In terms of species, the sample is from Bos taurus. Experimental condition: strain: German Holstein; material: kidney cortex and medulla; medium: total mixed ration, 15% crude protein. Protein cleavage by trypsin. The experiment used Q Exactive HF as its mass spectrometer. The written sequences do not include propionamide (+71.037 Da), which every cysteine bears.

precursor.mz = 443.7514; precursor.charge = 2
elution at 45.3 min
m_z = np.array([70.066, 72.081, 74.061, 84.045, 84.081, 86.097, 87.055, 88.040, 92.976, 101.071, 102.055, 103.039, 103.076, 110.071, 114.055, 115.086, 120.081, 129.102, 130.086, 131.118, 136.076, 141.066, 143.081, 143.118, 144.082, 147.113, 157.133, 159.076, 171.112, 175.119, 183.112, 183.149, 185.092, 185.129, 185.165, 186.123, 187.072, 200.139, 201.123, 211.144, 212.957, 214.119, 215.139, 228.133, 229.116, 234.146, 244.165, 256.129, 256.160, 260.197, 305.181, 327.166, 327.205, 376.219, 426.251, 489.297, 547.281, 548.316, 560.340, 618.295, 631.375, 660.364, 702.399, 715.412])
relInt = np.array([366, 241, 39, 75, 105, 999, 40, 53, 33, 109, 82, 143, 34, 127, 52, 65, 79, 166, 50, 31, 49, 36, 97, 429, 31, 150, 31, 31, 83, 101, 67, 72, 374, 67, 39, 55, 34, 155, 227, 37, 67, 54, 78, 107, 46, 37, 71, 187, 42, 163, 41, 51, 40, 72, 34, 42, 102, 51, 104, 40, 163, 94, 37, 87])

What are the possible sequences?
- [Acetyl]-AAAAAIAASK [0.99]

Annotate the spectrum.
imm(L/I) 86.097 | b(2) 185.092 | b(3) 256.129 | y(1)-H2O 129.102 | y(7) 631.375 | y(1) 147.113 | a(3) 228.133 | imm(K-NH3) 84.081 | y(6) 560.340 | y(4) 376.219 | internal-AAA 214.119 | b(1) 114.055 | b(4) 327.166 | y(1)-NH3 130.086 | y(3) 305.181 | internal-AAAI 327.205 | y(2) 234.146

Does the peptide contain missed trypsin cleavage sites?
Missed cleavages: none.